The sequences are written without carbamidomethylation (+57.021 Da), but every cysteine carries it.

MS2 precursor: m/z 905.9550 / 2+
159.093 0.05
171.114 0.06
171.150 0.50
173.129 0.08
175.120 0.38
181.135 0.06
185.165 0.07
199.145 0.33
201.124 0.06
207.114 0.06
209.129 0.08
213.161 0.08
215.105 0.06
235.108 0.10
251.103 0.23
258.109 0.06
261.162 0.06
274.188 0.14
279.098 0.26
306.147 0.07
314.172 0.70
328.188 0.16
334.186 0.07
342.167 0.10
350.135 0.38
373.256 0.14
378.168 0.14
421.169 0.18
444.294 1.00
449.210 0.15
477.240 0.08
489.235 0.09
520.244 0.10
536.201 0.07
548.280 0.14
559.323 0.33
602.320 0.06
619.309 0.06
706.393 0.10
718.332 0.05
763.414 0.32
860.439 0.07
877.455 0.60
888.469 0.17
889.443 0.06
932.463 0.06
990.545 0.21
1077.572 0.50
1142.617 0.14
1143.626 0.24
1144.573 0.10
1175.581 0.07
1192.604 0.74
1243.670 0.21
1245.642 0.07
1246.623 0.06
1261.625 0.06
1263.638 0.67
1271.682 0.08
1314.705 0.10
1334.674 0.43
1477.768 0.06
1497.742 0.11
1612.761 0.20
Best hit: VVDYAADSINGFN[Deamidated]AVVR - very high
Modifications: deamidation on N13
Calculated mass: 1809.8897 Da
Matched intensity: 78%
Bond coverage: 15 of 16
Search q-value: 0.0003
Residues the ladder does not order: none
Interpreted peaks: 171.114 is int AV, 171.150 is a2, 173.129 is int SI-28, 175.120 is y1, 181.135 is b2-18, 199.145 is b2, 201.124 is int SI, 207.114 is int YA-28, 215.105 is int VD, 235.108 is int YA, 251.103 is int DY-28, 258.109 is int AAD, 274.188 is y2, 279.098 is int DY, 306.147 is int YAA, 314.172 is b3, 350.135 is int DYA, 373.256 is y3, 378.168 is int VDY, 444.294 is y4, 477.240 is b4, 548.280 is b5, 559.323 is y5, 619.309 is b6, 706.393 is y6, 763.414 is y7, 860.439 is y8-17, 877.455 is y8, 990.545 is y9, 1077.572 is y10, 1175.581 is y11-17, 1192.604 is y11, 1245.642 is y12-18, 1246.623 is y12-17, 1263.638 is y12, 1334.674 is y13, 1497.742 is y14, 1612.761 is y15

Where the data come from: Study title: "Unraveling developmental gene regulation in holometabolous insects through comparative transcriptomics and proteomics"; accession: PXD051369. Organism(s): Bombyx mori. The sample: material: whole animal; time: pupa, day 3 post-pupation; stage: pupa. Proteolysis was carried out with trypsin. MS/MS on Orbitrap Exploris 480, fragmentation by HCD.